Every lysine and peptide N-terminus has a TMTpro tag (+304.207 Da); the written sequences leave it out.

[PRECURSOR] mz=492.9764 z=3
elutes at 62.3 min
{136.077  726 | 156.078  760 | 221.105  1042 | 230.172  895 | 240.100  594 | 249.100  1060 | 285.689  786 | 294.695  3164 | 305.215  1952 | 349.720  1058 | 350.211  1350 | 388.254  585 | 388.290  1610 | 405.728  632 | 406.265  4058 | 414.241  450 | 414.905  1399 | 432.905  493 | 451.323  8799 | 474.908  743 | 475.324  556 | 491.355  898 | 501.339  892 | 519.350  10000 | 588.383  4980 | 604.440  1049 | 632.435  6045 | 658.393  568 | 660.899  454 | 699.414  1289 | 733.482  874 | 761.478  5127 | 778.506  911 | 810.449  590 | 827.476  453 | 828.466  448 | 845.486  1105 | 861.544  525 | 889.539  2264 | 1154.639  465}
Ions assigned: 294.70 -> y2^2; 305.22 -> tag ion; 350.21 -> y3-NH3^2; 406.27 -> b1; 414.24 -> y4-H2O^2; 451.32 -> y1; 491.36 -> a2; 501.34 -> b2-H2O; 519.35 -> b2; 588.38 -> y2; 604.44 -> a3; 632.44 -> b3; 699.41 -> y3-NH3; 733.48 -> a4; 761.48 -> b4; 827.48 -> y4-H2O; 828.47 -> y4-NH3; 845.49 -> y4; 861.54 -> a5; 889.54 -> b5
Ranking: {"TLIEQHK": "99%"}
Elemental formula: C54[13C]14H115N13[15N]4O18
Calculated monoisotopic mass: 1475.8957 Da
Precursor mass error: +7.9 ppm
Share of listed intensity explained: 78%
Backbone bonds with an ion: 6 of 6
Protein: Dystonin (Dst, Q91ZU6)
Measured neutral mass: 1475.907 Da

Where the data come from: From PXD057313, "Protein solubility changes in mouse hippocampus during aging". Organism(s): Mus musculus. Hippocampal tissue fractions run on short gels, in-gel trypsin digestion, TMT18-plex labelling, pooled, basic pH RP fractionation, nano C18 90 min gradient LC-MS/MS on Orbitrap Exploris 480, data-dependent HCD. Sample conditions: run type: fraction series; material: hippocampus; fraction: 1. Cleavage enzyme: trypsin. The fragmentation method was HCD, and the measurements were made on Orbitrap Exploris 480.